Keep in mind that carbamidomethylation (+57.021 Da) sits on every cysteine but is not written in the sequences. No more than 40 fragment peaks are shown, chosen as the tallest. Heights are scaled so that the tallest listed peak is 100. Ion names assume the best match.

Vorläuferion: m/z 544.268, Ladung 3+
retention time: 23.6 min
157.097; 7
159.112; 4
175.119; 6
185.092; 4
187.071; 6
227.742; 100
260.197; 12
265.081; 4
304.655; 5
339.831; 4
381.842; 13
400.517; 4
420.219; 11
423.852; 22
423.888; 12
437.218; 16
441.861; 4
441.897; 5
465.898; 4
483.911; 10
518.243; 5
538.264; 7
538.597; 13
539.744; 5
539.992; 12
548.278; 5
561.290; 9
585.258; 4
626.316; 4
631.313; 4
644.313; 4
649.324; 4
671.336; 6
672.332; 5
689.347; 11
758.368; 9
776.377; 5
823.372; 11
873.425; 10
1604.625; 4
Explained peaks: 260.20 = y2, 437.22 = y8^2, 538.26 = precursor-18^3, 538.60 = precursor-17^3, 561.29 = y5, 626.32 = b7-18, 671.34 = y6-18, 689.35 = y6, 758.37 = b8, 776.38 = y7, 873.43 = y8
Proposed peptide: APSVSTTNPSQGEDLK (confidence 90%)
Mods: none
Calculated monoisotopic mass: 1629.7846 Da
Matched intensity: 26%
Bonds covered: 5 of 15
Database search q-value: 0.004
Order not fixed by the main ion series: A1-N8, G12-D14, L15-K16

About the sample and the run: Proteins were subjected to digestion with trypsin. The peptide ions were fragmented by HCD.